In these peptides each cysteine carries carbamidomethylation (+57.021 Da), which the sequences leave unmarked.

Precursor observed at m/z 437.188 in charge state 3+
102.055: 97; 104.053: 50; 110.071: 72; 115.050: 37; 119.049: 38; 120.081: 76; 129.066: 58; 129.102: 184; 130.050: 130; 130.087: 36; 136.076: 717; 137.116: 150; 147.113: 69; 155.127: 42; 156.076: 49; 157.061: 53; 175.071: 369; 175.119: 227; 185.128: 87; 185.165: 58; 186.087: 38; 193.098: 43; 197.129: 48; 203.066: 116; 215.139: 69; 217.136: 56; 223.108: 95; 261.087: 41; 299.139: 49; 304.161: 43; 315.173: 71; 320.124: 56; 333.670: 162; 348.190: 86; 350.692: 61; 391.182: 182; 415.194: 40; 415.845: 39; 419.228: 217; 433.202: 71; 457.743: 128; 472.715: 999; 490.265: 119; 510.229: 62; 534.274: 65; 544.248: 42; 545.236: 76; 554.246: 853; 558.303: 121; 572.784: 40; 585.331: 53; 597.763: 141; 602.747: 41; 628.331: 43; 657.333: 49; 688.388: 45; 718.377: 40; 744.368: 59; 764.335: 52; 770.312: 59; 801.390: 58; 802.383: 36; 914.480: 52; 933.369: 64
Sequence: DSYYDRGYDR
Confidence: 99%
Modifications: none
Chemical formula: C56H76N16O21
Theoretical neutral mass: 1308.5371 Da
Share of listed intensity explained: 53%
Backbone bonds with an ion: 7 of 9
Source protein: Transformer-2 protein homolog alpha (TRA2A, Q13595)
Residues: 235-244
Protein's organism: Homo sapiens
Measured neutral mass: 1308.542 Da
Ions assigned: y1 at 175.12; y4 at 510.23; y5++ at 333.67; y6++ at 391.18; y7++ at 472.72; y8++ at 554.25; y9++ at 597.76; b2 at 203.07; y6-NH3 at 764.34; y8-H2O++ at 545.24; a2 at 175.07; imm Y at 136.08

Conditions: Material from Homo sapiens was analysed. Sample conditions: material: prostate tissue, FFPE radical prostatectomy; extract: whole cell protein extract, FASP digest; method: super-SILAC spike-in, SAX fractionation, Q Exactive. enzyme=trypsin. Dissociation method: HCD.